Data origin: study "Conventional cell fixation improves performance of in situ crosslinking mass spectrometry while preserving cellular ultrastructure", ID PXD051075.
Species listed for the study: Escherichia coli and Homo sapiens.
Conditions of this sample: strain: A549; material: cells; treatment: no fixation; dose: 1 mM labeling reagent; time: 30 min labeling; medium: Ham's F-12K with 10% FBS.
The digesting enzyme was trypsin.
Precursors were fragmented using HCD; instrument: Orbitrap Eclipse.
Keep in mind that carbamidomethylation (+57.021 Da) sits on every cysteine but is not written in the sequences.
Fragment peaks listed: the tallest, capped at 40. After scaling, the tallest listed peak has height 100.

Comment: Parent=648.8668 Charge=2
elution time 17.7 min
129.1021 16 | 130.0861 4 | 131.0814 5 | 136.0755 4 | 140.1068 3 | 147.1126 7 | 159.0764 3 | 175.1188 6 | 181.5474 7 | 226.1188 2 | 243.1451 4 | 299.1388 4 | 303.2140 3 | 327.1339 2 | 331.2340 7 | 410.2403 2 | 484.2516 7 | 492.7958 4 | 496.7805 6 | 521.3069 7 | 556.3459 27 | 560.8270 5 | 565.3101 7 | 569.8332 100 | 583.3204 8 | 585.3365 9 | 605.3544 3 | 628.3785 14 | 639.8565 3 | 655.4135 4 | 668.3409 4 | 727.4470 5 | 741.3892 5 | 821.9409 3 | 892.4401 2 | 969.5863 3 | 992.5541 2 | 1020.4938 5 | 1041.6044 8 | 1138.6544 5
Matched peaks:
147.1126	y1
331.2340	y2
556.3459	y4
655.4135	y5
492.7958	y9^2
1041.6044	y10
521.3069	y10^2
1138.6544	y11
569.8332	y11^2
605.3544	y12^2
159.0764	b2
741.3892	b9
129.1021	y1-H2O
130.0861	y1-NH3
560.8270	y11-H2O^2
131.0814	a2
639.8565	prec-H2O^2
226.1188	internal PQ
410.2403	internal PQK(prop)
484.2516	internal PGGGSK
Top candidate: SAPGGGSKVPQK(prop)K
Estimated probability: 0.90
Mods: propionylation on K12 | Precursor error: -0.5 ppm | Share of listed intensity explained: 69% | Bond coverage: 8 of 12 | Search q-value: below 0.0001 | Order not shown by the fragments: G5-K8, P10-Q11